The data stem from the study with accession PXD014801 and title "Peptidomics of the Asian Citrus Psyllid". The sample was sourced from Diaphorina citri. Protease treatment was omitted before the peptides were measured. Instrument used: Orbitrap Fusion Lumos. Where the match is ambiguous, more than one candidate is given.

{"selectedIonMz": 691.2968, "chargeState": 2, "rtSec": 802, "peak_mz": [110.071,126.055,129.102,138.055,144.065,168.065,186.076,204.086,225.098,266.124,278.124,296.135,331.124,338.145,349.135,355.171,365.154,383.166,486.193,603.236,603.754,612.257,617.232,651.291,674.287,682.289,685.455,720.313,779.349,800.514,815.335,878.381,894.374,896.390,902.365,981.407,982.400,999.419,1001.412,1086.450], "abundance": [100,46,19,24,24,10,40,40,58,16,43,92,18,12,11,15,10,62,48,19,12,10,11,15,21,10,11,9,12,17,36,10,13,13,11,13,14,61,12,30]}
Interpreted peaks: 349.14 -> y3, 486.19 -> y4, 617.23 -> y5, 815.34 -> y7, 902.37 -> y8, 999.42 -> y9, 1086.45 -> y10, 612.26 -> y11++, 296.14 -> b3, 383.17 -> b4, 896.39 -> b9, 331.12 -> y3-H2O, 981.41 -> y9-H2O, 982.40 -> y9-NH3, 278.12 -> b3-H2O, 365.15 -> b4-H2O, 878.38 -> b9-H2O, 355.17 -> a4, 682.29 -> prec-H2O++, 225.10 -> int(HS), 266.12 -> int(HQ), 651.29 -> int(PSPTMH), 110.07 -> imm H
Interpretation: SAHSPSPTMHQDS (prob. 99%)
Modified residues: none; Error: +4.5 ppm; Cleavages seen: 8 of 12; Source protein: Microtubule-associated protein (LOC103508001, A0A1S4EA97); Residues: 845-857; Neutral mass: 1380.579 Da; Order taken from the database: S1-A2, P7-T8, Q11-S13